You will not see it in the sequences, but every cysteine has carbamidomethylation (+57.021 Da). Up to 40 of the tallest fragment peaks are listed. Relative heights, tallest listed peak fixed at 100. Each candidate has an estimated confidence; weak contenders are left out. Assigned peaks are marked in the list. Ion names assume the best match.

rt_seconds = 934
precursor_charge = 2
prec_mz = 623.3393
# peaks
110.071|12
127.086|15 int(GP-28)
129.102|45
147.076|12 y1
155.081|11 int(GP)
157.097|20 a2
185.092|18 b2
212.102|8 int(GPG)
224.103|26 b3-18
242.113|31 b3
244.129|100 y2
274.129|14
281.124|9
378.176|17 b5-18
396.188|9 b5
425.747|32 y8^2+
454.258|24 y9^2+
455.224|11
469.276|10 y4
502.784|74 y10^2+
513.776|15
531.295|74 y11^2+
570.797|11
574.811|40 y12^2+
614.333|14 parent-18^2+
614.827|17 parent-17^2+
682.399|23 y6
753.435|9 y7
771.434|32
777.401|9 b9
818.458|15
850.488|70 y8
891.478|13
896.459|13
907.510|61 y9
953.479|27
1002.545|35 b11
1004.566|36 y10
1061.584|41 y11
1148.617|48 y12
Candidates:
- PSGPGPAGRPKPQ (99%)
Modifications: none; Formula: C54H88N18O16; Theoretical neutral mass: 1244.6626 Da; Precursor error: +1.2 ppm; Explained intensity: 80%; Bond coverage: 10 of 12; Protein match: Synapsin-1 (SYN1, P17600); Protein positions: 623-635; Order not fixed by the main ion series: G8-R9, P10-K11

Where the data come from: Material from Homo sapiens was analysed. Sample details: clinical group: histologically normal; time: adult; material: frontal cortex; extract: basic reversed-phase peptide fractionation; method: basic reversed-phase fractionation, LTQ Orbitrap Elite; fraction: 04. Spectra were acquired by HCD fragmentation.